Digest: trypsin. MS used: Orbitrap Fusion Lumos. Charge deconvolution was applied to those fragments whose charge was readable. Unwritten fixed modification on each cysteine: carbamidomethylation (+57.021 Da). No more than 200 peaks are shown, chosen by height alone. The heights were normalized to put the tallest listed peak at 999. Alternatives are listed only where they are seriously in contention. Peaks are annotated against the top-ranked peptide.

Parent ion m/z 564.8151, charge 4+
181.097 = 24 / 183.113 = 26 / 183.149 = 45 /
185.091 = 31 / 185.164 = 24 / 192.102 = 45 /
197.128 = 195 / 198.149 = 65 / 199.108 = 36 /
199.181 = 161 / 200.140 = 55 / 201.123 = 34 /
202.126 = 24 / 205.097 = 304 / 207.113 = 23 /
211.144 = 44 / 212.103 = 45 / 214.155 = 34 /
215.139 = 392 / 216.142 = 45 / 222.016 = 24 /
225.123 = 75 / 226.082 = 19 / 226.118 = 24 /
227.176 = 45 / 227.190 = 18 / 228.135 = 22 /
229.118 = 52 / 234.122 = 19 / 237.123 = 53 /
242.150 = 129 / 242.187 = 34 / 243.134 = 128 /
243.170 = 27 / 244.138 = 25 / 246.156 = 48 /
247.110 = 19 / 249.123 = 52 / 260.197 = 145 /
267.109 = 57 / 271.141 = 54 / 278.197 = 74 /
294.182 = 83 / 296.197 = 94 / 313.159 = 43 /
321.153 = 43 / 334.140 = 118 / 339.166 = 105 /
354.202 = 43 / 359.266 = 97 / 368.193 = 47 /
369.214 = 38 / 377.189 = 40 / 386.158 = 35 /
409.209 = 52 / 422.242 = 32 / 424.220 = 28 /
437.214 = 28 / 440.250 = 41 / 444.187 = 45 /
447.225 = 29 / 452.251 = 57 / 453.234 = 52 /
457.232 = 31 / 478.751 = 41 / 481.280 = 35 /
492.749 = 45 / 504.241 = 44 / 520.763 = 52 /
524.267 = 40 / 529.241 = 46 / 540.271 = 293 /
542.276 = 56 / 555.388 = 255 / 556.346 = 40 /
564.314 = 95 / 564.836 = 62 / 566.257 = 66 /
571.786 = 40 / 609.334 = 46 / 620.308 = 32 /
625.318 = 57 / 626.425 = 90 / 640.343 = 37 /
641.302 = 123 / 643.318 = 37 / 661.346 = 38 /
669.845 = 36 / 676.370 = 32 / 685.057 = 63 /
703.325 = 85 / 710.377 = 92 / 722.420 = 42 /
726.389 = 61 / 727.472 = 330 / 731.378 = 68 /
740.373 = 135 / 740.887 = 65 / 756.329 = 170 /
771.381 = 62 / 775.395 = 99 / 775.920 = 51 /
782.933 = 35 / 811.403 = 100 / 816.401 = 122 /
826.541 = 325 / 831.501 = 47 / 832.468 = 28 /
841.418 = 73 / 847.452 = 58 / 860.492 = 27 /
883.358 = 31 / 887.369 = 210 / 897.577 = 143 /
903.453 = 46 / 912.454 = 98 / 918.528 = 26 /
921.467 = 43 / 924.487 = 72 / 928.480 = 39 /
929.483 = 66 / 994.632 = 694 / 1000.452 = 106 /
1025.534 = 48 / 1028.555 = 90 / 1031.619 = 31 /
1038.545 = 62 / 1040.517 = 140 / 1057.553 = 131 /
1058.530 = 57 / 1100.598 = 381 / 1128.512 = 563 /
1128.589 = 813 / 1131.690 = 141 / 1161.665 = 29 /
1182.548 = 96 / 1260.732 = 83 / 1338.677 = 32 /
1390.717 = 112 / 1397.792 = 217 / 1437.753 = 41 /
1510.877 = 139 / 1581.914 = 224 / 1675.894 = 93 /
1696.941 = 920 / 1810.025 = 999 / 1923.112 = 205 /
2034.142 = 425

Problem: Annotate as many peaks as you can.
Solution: y(2) = 260.197, y(3) = 359.266, y(5) = 555.388, y(5)^2 = 278.197, y(6) = 626.425, y(7) = 727.472, y(8) = 826.541, y(9) = 897.577, y(10) = 994.632, y(11) = 1131.690, y(12) = 1260.732, y(13) = 1397.792, y(14) = 1510.877, y(15) = 1581.914, y(16) = 1696.941, y(17) = 1810.025, y(18) = 1923.112, b(2) = 205.097, b(3) = 334.140, b(4) = 447.225, y(2)-H2O = 242.187, y(2)-NH3 = 243.170, y(19)-H2O = 2034.142, internal VT-H2O = 183.113, internal PV = 197.128, internal II-CO = 199.181, internal VT = 201.123, internal EI-CO = 215.139, internal EI-H2O = 225.123, internal II = 227.176, internal ID = 229.118, internal EI = 243.134, internal HE = 267.109, internal PVV = 296.197, internal PAVT = 369.214, internal DALH = 437.214, internal PAVTA = 440.250, internal EI-CO 13C = 216.142, internal EI 13C = 244.138

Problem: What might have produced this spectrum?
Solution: GFEIIDALHEHPAVTAPVVLK (secure, 99%)

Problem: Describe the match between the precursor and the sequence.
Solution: Theory gives m/z 564.8151; the error is then 0.0 ppm.